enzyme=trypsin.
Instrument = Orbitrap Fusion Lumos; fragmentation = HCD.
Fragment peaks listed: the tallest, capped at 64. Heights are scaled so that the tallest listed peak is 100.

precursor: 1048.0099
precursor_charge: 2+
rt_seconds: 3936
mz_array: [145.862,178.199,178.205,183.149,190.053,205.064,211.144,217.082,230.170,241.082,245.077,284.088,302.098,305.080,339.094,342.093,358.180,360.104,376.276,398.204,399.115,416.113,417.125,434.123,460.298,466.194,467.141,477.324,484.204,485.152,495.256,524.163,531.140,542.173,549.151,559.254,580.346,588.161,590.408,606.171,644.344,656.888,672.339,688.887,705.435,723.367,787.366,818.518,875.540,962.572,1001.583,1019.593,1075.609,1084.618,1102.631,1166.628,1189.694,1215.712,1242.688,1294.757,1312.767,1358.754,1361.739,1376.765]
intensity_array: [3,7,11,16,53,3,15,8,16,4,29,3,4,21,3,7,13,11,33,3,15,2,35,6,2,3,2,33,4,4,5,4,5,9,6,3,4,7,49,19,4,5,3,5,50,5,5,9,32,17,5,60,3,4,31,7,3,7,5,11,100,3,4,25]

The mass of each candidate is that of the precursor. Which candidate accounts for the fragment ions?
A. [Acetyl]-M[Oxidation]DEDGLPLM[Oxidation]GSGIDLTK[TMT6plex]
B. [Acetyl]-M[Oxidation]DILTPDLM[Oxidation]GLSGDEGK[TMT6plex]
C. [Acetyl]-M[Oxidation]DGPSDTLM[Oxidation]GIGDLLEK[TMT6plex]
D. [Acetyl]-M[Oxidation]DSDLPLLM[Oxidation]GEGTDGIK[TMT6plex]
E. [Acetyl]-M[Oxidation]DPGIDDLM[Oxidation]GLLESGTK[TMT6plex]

Selected: A, [Acetyl]-M[Oxidation]DEDGLPLM[Oxidation]GSGIDLTK[TMT6plex]. Matches (b and y ions) = 16 for A, 3 for B, 3 for C, 3 for D and 4 for E.

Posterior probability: 99%
Fragment ions:
m/z 183.149: internal LP-CO
m/z 190.053: b_1
m/z 205.064: internal M[Oxidation]G
m/z 211.144: internal LP
m/z 217.082: internal DE-CO
m/z 230.170: cleaved tag
m/z 241.082: b_2-CH4SO
m/z 245.077: internal DE
m/z 284.088: internal EDG-H2O
m/z 302.098: internal EDG
m/z 305.080: b_2
m/z 342.093: internal DED-H2O
m/z 358.180: internal PLM[Oxidation]
m/z 360.104: internal DED
m/z 376.276: y_1
m/z 416.113: b_3-H2O
m/z 417.125: internal DEDG
m/z 434.123: b_3
m/z 460.298: y_2-NH3
m/z 477.324: y_2
m/z 485.152: b_4-CH4SO
m/z 531.140: b_4-H2O
m/z 542.173: b_5-CH4SO
m/z 549.151: b_4
m/z 559.254: internal PLM[Oxidation]GSG
m/z 588.161: b_5-H2O
m/z 590.408: y_3
m/z 606.171: b_5
m/z 656.888: y_11-CH4SO^2
m/z 688.887: y_11^2
m/z 705.435: y_4
m/z 818.518: y_5
m/z 875.540: y_6
m/z 962.572: y_7
m/z 1001.583: y_8-H2O
m/z 1019.593: y_8
m/z 1102.631: y_9-CH4SO
m/z 1166.628: y_9
m/z 1215.712: y_10-CH4SO
m/z 1312.767: y_11-CH4SO
m/z 1358.754: y_11-H2O
m/z 1376.765: y_11